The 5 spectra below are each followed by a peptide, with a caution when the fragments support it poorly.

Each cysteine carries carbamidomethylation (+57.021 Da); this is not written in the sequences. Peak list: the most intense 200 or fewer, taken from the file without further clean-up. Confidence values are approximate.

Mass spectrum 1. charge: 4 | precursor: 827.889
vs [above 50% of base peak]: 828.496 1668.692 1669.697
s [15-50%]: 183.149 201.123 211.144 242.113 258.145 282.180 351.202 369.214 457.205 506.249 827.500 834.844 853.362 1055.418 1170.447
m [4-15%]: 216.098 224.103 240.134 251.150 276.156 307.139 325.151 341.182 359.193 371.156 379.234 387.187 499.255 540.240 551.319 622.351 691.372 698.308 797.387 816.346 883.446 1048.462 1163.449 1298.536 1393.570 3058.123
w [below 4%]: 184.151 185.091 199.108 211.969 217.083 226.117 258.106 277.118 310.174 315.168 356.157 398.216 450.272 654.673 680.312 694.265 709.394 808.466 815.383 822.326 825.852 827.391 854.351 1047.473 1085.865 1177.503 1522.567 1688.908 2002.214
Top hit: TVGTPIASVPGSTNTGTVPGSEKDSDSMETEEK - 90%
Modified residues: none
Elemental formula: C135H222N36O58S
Peaks accounted for:
m/z 276.156: y2
m/z 506.249: y4
m/z 853.362: y7
m/z 1055.418: y9
m/z 1170.447: y10
m/z 1298.536: y11
m/z 1668.692: y15
m/z 834.844: y15^2
m/z 201.123: b2
m/z 258.145: b3
m/z 359.193: b4
m/z 387.187: y3-H2O
m/z 825.852: y15-H2O^2
m/z 240.134: b3-H2O
m/z 341.182: b4-H2O
m/z 551.319: b6-H2O
m/z 622.351: b7-H2O
m/z 709.394: b8-H2O
m/z 183.149: PI-CO internal
m/z 199.108: TP internal
m/z 211.144: PI internal
m/z 216.098: TN internal
m/z 217.083: SE internal
m/z 224.103: PGS-H2O internal
m/z 242.113: PGS internal
m/z 282.180: PIA internal
m/z 369.214: GTPI internal
m/z 371.156: PGSE internal
m/z 457.205: PGSTN internal
m/z 499.255: PGSEK internal
m/z 184.151: PI-CO internal iso1
m/z 1669.697: y15 iso1

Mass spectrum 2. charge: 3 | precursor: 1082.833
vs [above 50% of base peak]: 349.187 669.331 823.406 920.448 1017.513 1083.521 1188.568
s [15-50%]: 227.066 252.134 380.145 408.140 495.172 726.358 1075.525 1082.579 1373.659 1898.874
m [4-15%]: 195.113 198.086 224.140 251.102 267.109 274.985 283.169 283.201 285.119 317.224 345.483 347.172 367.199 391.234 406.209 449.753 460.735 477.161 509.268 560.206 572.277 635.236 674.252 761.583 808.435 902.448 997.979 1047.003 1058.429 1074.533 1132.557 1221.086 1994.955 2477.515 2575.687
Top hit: [Acetyl]-SDYSTGGPPPGPPPPAGGGGGAGGAGGGPPPGPPGAGDR - 90%
Modified residues: acetylation on the N-terminus
Elemental formula: C139H204N42O49
Peaks accounted for:
m/z 347.172: y3
m/z 572.277: y6
m/z 669.331: y7
m/z 726.358: y8
m/z 823.406: y9
m/z 920.448: y10
m/z 460.735: y10^2
m/z 1017.513: y11
m/z 509.268: y11^2
m/z 1074.533: y12
m/z 1188.568: y14
m/z 1373.659: y17
m/z 1994.955: y26
m/z 997.979: y26^2
m/z 408.140: b3
m/z 495.172: b4
m/z 1058.429: b11
m/z 902.448: y10-H2O
m/z 227.066: b2-H2O
m/z 477.161: b4-H2O
m/z 635.236: b6-H2O
m/z 380.145: a3
m/z 195.113: PP internal
m/z 251.102: YS internal
m/z 252.134: GPP internal
m/z 349.187: GPPP internal
m/z 406.209: PGPPG internal

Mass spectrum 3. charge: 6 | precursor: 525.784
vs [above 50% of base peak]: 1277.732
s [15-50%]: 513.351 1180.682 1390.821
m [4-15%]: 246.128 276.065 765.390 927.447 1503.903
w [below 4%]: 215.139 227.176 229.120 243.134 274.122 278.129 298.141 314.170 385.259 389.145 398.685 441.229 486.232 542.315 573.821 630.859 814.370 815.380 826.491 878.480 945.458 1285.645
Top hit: KDGNASGTTLLEALDCILPPTRPTDKPLR - 90%
Modified residues: only the fixed ones
Elemental formula: C135H229N39O45S
Peaks accounted for:
m/z 385.259: y3
m/z 513.351: y4
m/z 542.315: y9^2
m/z 1180.682: y10
m/z 1277.732: y11
m/z 1390.821: y12
m/z 1503.903: y13
m/z 486.232: b5
m/z 945.458: b10
m/z 630.859: y11-NH3^2
m/z 278.129: b6-H2O^2
m/z 814.370: b9-H2O
m/z 927.447: b10-H2O
m/z 815.380: b16-NH3^2
m/z 215.139: TL internal
m/z 227.176: LL internal
m/z 229.120: LD internal
m/z 243.134: LE internal
m/z 246.128: CI-CO internal
m/z 274.122: CI internal
m/z 276.065: DC internal
m/z 314.170: LEA internal

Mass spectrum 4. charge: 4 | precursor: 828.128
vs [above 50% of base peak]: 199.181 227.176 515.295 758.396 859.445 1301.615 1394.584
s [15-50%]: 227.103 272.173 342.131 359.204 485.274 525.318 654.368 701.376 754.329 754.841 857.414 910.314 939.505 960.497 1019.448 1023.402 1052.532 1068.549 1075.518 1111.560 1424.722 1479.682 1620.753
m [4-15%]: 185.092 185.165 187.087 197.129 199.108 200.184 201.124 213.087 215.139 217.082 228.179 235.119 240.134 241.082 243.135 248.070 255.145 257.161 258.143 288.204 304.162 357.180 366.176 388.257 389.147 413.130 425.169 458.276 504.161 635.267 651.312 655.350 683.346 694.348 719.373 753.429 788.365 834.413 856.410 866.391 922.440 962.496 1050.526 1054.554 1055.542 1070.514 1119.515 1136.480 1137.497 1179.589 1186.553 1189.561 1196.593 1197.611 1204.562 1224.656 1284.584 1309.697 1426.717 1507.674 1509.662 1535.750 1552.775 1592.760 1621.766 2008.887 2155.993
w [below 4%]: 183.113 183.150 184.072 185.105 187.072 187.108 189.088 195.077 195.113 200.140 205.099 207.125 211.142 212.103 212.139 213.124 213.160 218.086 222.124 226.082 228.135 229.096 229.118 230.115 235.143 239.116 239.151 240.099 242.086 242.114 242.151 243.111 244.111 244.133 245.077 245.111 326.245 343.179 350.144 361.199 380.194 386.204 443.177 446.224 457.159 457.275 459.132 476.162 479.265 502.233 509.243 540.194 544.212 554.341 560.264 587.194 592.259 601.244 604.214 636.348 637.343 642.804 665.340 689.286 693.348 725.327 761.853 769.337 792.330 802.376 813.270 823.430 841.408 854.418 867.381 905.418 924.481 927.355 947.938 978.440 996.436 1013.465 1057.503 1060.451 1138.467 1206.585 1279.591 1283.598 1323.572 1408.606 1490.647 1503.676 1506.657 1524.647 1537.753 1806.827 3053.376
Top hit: KQEVPHDGPMCDLLWSDPEDTTGWGVSPR - 99%
Modified residues: only the fixed ones
Elemental formula: C143H213N39O48S2
Peaks accounted for:
m/z 272.173: y2
m/z 359.204: y3
m/z 458.276: y4
m/z 515.295: y5
m/z 701.376: y6
m/z 758.396: y7
m/z 859.445: y8
m/z 960.497: y9
m/z 1075.518: y10
m/z 1204.562: y11
m/z 1301.615: y12
m/z 651.312: y12^2
m/z 1503.676: y14
m/z 3053.376: y27
m/z 257.161: b2
m/z 386.204: b3
m/z 485.274: b4
m/z 834.413: b7
m/z 446.224: b8^2
m/z 560.264: b10^2
m/z 1394.584: b12
m/z 1507.674: b13
m/z 1620.753: b14
m/z 1806.827: b15
m/z 2008.887: b17
m/z 255.145: y2-NH3
m/z 1057.503: y10-H2O
m/z 1186.553: y11-H2O
m/z 1283.598: y12-H2O
m/z 1284.584: y12-NH3
m/z 642.804: y12-NH3^2
m/z 239.151: b2-H2O
m/z 240.134: b2-NH3
m/z 185.092: b3-NH3^2
m/z 689.286: b12-NH3^2
m/z 1490.647: b13-NH3
m/z 802.376: b14-NH3^2
m/z 996.436: b17-NH3^2
m/z 457.275: a4
m/z 1479.682: a13
m/z 1592.760: a14
m/z 187.108: VS internal
m/z 189.088: DT-CO internal
m/z 197.129: VP internal
m/z 199.108: PE-CO internal
m/z 199.181: LL-CO internal
m/z 201.124: EV-CO internal
m/z 207.125: PH-CO internal
m/z 213.087: DP internal
m/z 217.082: DT internal
m/z 227.103: PE internal
m/z 227.176: LL internal
m/z 229.118: EV internal
m/z 235.119: PH internal
m/z 244.111: GW internal
m/z 245.077: ED internal
m/z 342.131: DPE internal
m/z 343.179: WGV internal
m/z 350.144: PHD internal
m/z 357.180: QEV internal
m/z 389.147: CDL internal
m/z 443.177: PEDT internal
m/z 457.159: DPED internal
m/z 502.233: CDLL internal
m/z 504.161: PMCD internal
m/z 601.244: PEDTTG internal
m/z 200.184: LL-CO internal iso1
m/z 218.086: DT internal iso1
m/z 228.179: LL internal iso1
m/z 1621.766: b14 iso1

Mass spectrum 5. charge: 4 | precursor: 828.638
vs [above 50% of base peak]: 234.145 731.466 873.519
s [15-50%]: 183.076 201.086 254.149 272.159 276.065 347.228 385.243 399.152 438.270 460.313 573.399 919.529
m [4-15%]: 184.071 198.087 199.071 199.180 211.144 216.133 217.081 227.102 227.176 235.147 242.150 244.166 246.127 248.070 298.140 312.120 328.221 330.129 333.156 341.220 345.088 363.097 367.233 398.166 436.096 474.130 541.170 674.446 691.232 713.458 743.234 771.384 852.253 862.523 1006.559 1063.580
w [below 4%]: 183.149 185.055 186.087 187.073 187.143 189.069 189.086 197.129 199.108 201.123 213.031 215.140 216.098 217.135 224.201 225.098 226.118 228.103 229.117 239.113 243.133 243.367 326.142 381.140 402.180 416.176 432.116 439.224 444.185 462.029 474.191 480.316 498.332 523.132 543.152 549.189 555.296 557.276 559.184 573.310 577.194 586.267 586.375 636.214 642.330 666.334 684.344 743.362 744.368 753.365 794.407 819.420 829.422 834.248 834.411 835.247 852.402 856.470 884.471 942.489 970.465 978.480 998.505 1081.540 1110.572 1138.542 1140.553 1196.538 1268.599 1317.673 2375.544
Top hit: EAESCDCLQGFQLTHSLGGGTGSGMGTLLISK - 60%; else EAESCDCLQGFQLTHSLGGGTGSGMGTLLLSK - 30%
Peaks accounted for, assuming the first:
m/z 234.145: y2
m/z 347.228: y3
m/z 460.313: y4
m/z 573.399: y5
m/z 674.446: y6
m/z 731.466: y7
m/z 919.529: y9
m/z 1006.559: y10
m/z 1063.580: y11
m/z 201.086: b2
m/z 330.129: b3
m/z 577.194: b5
m/z 852.253: b7
m/z 216.133: y2-H2O
m/z 713.458: y7-H2O
m/z 1317.673: y15-H2O
m/z 183.076: b2-H2O
m/z 312.120: b3-H2O
m/z 399.152: b4-H2O
m/z 559.184: b5-H2O
m/z 834.248: b7-H2O
m/z 186.087: QG internal
m/z 187.143: LT-CO internal
m/z 189.069: GM internal
m/z 189.086: ES-CO internal
m/z 197.129: LT-H2O internal
m/z 198.087: GGT-H2O internal
m/z 199.071: ES-H2O internal
m/z 199.180: LL-CO internal
m/z 201.123: SL internal
m/z 215.140: LT internal
m/z 216.098: GGT internal
m/z 217.081: ES internal
m/z 225.098: HS internal
m/z 227.176: LL internal
m/z 239.113: TH internal
m/z 242.150: LQ internal
m/z 248.070: SC internal
m/z 254.149: GTL-H2O internal
m/z 272.159: GTL internal
m/z 276.065: CD internal
m/z 328.221: TLL internal
m/z 333.156: QGF internal
m/z 345.088: SCD-H2O internal
m/z 363.097: SCD internal
m/z 385.243: GTLL internal
m/z 402.180: CLQ internal
m/z 436.096: CDC internal
m/z 235.147: y2 iso1

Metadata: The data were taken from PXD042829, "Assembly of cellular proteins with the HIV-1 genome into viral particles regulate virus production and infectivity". Organism of origin: Homo sapiens. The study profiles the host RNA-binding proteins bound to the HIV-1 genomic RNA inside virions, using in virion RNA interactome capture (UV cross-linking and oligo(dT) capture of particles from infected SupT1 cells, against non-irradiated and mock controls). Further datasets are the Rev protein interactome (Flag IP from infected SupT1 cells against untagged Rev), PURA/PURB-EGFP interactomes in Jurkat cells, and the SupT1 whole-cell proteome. Proteins were cut into peptides with trypsin. Instrument | Q Exactive. Peaks come from MaxQuant's processed lists, in which most multiply charged fragments are given as 1+.